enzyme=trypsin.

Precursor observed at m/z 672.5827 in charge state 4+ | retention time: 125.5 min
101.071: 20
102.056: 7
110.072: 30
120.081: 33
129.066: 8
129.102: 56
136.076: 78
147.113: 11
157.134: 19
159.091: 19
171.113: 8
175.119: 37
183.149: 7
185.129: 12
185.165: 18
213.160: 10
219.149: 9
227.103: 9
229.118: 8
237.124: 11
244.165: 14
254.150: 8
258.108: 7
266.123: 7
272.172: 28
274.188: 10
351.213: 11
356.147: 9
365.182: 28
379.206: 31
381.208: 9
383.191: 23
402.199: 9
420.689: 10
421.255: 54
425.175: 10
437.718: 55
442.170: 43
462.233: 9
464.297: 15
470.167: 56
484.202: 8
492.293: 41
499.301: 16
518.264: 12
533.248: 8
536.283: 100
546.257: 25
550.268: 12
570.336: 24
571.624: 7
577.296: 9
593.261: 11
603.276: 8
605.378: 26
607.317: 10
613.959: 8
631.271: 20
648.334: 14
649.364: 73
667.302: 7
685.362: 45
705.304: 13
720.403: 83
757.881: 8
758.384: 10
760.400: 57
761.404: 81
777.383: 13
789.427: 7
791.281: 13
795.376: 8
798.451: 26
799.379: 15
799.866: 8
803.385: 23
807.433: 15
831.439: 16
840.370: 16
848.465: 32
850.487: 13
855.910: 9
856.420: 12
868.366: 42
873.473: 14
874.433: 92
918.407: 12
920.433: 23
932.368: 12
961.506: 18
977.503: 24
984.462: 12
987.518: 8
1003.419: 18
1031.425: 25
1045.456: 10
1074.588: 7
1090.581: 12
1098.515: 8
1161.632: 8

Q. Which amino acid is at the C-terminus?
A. R = arginine.

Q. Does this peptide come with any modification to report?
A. Yes. Modification entry: trioxidation on C9.

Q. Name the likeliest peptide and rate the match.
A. LGAHILDSC(triox)SKDTHALEQALDFVR (very likely)

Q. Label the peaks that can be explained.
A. y1 175.119; y2 274.188; y3 421.255; y4 536.283; y5 649.364; y7 848.465; y8 977.503; y9 1090.581; y10 1161.632; y13++ 757.881; y15+++ 577.296; y19++ 1098.515; b2 171.113; b4 379.206; b5 492.293; b6 605.378; b7 720.403; b8 807.433; b10 1045.456; b15++ 799.379; b15+++ 533.248; b16++ 855.910; b17++ 920.433; b17+++ 613.959; b18++ 984.462; y4-H2O 518.264; y7-NH3 831.439; b8-H2O 789.427; a4 351.213; a5 464.297; internal-GAH 266.123; internal-DTHA 425.175; Q immonium 101.071; E immonium 102.056; H immonium 110.072; F immonium 120.081; y13++ isotope 758.384

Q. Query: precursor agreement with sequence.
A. The error is -0.1 ppm relative to the theoretical m/z of 672.5828.

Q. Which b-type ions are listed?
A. b2, b4, b5, b6, b7, b8, b10, b15, b16, b17 and b18.